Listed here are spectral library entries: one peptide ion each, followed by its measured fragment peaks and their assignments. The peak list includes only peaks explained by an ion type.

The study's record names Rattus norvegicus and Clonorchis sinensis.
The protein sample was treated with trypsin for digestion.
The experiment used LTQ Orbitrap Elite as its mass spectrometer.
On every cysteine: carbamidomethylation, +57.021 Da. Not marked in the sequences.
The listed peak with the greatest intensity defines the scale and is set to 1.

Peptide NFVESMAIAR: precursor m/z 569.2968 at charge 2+
102.056 : 0.044 E immonium, 104.054 : 0.055 M immonium, 112.088 : 0.032 R-NH3 immonium, 120.081 : 0.688 F immonium, 157.134 : 0.041 internal-AI-CO, 158.093 : 0.061 y1-NH3
175.120 : 0.269 y1, 185.129 : 0.052 internal-AI, 191.086 : 0.021 internal-SM-CO, 199.072 : 0.033 internal-ES-H2O, 203.085 : 0.027 internal-MA, 217.083 : 0.030 internal-ES
219.081 : 0.055 internal-SM, 219.151 : 0.070 internal-FV-CO, 234.125 : 1.000 a2, 245.094 : 0.044 b2-NH3, 246.158 : 0.076 y2, 247.146 : 0.027 internal-FV
262.120 : 0.217 b2, 290.119 : 0.131 internal-SMA, 330.114 : 0.121 internal-ESM-H2O, 342.216 : 0.049 y3-NH3, 343.179 : 0.029 b3-H2O, 344.163 : 0.034 b3-NH3
348.125 : 0.078 internal-ESM, 359.242 : 0.060 y3, 361.190 : 0.079 b3, 403.204 : 0.024 internal-SMAI, 413.252 : 0.022 y4-NH3, 419.161 : 0.090 internal-ESMA
430.280 : 0.102 y4, 561.320 : 0.093 y5, 648.355 : 0.274 y6, 759.386 : 0.087 y7-H2O, 777.398 : 0.403 y7, 876.467 : 0.311 y8
Probability correct: 0.99

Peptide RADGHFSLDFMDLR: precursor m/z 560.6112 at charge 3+
110.072 : 0.734 H immonium, 112.089 : 0.061 R-NH3 immonium, 120.082 : 1.000 F immonium, 157.111 : 0.064 y1-H2O, 158.095 : 0.096 y1-NH3, 175.120 : 0.561 y1
201.124 : 0.179 internal-SL, 269.132 : 0.355 b5++, 285.136 : 0.067 internal-HF, 288.205 : 0.731 y2, 342.671 : 0.092 b6++, 343.174 : 0.223 b3
377.180 : 0.121 b7-H2O++, 386.180 : 0.168 b7++, 394.149 : 0.085 internal-DFM, 400.196 : 0.425 b4, 500.242 : 0.102 b9++, 509.262 : 0.339 a5
537.256 : 0.519 b5, 681.343 : 0.181 y5, 796.374 : 0.091 y6, 996.488 : 0.069 y8
Probability correct: 0.99

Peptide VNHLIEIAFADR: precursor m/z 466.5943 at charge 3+
102.057 : 0.042 E immonium, 110.073 : 0.354 H immonium, 120.081 : 1.000 F immonium, 158.095 : 0.084 y1-NH3, 175.120 : 0.357 y1, 181.099 : 0.094 y3++
191.119 : 0.178 internal-AF-CO, 219.114 : 0.136 internal-AF, 224.119 : 0.040 b4-NH3++, 251.152 : 0.126 internal-HL, 290.152 : 0.042 y5++, 323.189 : 0.048 a3
334.157 : 0.049 b3-NH3, 344.161 : 0.055 y3-NH3, 351.179 : 0.349 b3, 361.185 : 0.208 y3, 464.263 : 0.172 b4, 491.230 : 0.042 y4-NH3
508.253 : 0.201 y4, 577.352 : 0.050 b5, 579.288 : 0.193 y5
Probability correct: 0.99